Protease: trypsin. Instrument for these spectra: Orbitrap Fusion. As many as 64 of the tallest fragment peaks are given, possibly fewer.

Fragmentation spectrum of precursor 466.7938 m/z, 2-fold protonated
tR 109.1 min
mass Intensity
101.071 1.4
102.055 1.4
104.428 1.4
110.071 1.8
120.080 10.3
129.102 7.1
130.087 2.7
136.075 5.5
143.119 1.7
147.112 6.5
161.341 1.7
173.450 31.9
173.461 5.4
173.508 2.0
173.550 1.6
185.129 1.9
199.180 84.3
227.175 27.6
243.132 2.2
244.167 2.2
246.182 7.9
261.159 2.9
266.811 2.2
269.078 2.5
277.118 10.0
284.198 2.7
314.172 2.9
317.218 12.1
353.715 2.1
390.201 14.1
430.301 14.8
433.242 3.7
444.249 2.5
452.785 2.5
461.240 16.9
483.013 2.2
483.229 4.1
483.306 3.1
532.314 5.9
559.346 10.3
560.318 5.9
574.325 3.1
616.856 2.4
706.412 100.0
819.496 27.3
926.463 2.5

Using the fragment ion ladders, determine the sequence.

A neutral mass of 931.573 Da follows from the precursor at m/z 466.7938 with charge 2+.

y series, C-terminal residue first, counted from water plus a proton (19.018):
y1 147.112: +128.094 = K
y2 246.182: +99.070 = V
y3 317.218: +71.036 = A
y4 430.301: +113.083 = L/I
y5 559.346: +129.045 = E
y6 706.412: +147.066 = F
y7 819.496: +113.084 = L/I
The gap from the last y ion to the whole peptide (MH+) is 113.08, which corresponds to L/I

The assignment is ILFELAVK, and calculation gives its mass as 931.574 Da. Caveat: nothing in these steps tells L from I.

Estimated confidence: confident, 99%
Fragment annotation: 147.112 (y1); 246.182 (y2); 317.218 (y3); 430.301 (y4); 559.346 (y5); 706.412 (y6); 353.715 (y6++); 819.496 (y7); 227.175 (b2); 129.102 (y1-H2O); 130.087 (y1-NH3); 199.180 (a2); 185.129 (internal LA); 243.132 (internal EL); 261.159 (internal LF); 277.118 (internal FE); 284.198 (internal LAV); 314.172 (internal ELA); 390.201 (internal LFE); 461.240 (internal FELA); 102.055 (imm E); 120.080 (imm F)